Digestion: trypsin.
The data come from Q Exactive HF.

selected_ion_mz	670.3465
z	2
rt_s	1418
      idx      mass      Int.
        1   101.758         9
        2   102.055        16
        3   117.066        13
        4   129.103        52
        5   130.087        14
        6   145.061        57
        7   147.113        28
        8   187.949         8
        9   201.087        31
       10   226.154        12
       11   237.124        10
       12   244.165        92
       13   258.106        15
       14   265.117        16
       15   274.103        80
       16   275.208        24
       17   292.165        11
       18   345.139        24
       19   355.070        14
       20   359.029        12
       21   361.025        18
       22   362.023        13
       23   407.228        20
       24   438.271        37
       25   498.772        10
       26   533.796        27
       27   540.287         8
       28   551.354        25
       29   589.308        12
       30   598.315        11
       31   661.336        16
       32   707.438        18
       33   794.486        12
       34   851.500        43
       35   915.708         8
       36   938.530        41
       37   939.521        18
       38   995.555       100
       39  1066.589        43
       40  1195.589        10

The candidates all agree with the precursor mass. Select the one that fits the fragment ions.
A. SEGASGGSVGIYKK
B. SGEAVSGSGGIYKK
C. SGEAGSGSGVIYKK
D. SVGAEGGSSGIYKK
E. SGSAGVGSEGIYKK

Candidate C, SGEAGSGSGVIYKK. The counts of b and y ions that match are 12 for A, 11 for B, 15 for C, 4 for D and 6 for E.

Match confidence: 99%
Peak identities:
102.055: E immonium
117.066: a2
129.103: y1-H2O
130.087: y1-NH3
145.061: b2
147.113: y1
201.087: int(EA)
258.106: int(GEA)
274.103: b3
275.208: y2
292.165: int(YK)
345.139: b4
438.271: y3
533.796: y11^2+
551.354: y4
589.308: y12-H2O^2+
598.315: y12^2+
661.336: parent-H2O^2+
707.438: y6
794.486: y7
851.500: y8
938.530: y9
995.555: y10
1066.589: y11